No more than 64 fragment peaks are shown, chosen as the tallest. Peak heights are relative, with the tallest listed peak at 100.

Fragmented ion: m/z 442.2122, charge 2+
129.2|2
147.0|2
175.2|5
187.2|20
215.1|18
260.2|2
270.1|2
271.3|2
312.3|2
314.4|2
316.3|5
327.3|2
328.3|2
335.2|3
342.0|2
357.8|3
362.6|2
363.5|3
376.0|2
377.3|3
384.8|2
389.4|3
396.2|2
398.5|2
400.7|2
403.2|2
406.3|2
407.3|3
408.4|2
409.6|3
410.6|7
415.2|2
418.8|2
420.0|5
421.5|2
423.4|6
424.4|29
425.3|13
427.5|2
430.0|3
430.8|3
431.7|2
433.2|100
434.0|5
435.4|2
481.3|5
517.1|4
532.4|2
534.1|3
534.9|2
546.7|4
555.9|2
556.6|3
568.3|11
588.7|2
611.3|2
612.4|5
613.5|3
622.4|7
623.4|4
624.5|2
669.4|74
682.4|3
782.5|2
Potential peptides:
1. DVTSGNYK 98%
Modified residues: none; Monoisotopic mass: 882.4083 Da; Error: +1.7 ppm; Share of listed intensity explained: 63%; Cleavages seen: 5 of 7
Labelled peaks: 187.2 a2, 215.1 b2, 316.3 b3, 384.8 y7²⁺, 403.2 b4, 407.3 y3-NH3, 424.4 y3, 433.2 prec-H2O²⁺, 481.3 y4, 568.3 y5, 669.4 y6

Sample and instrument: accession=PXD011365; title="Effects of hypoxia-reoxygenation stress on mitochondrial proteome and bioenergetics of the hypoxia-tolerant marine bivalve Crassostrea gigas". Sampled organism(s): Magallana gigas. Proteolysis: trypsin. Ion dissociation was performed by CID. Fragment m/z values are accurate only to about 0.5.